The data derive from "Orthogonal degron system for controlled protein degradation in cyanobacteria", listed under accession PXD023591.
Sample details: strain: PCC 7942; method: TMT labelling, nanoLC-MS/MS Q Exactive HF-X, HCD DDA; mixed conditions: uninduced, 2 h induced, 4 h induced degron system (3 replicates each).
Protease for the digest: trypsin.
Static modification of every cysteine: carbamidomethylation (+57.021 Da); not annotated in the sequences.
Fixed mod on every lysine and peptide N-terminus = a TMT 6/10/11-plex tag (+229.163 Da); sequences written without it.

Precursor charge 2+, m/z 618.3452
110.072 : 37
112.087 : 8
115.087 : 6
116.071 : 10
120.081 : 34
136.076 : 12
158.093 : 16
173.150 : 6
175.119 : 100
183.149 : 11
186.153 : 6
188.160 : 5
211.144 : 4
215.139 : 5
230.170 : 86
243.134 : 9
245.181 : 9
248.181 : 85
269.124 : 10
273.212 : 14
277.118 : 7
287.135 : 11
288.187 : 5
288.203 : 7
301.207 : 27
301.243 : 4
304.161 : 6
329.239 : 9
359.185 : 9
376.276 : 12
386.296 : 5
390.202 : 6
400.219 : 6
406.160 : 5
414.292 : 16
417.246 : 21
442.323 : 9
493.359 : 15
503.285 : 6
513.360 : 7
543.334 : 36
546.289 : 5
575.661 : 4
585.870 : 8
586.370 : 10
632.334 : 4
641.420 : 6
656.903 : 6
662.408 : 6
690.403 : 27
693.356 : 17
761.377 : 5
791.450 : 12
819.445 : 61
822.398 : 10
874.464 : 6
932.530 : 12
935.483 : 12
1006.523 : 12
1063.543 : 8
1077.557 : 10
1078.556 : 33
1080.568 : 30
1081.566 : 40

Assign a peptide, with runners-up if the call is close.
AIEFEIER 0.99

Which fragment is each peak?
175.119  y1
304.161  y2
417.246  y3
546.289  y4
693.356  y5
822.398  y6
935.483  y7
301.207  b1
414.292  b2
543.334  b3
690.403  b4
819.445  b5
932.530  b6
158.093  y1-NH3
287.135  y2-NH3
400.219  y3-NH3
273.212  a1
386.296  a2
662.408  a4
791.450  a5
215.139  internal IE-CO
243.134  internal IE
277.118  internal EF
390.202  internal IEF
406.160  internal EFE
112.087  Imm-R-NH3
120.081  Imm-F
230.170  tag ion

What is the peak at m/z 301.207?
m/z 301.207 is identified as b1, representing the first residue (A), charge 1+.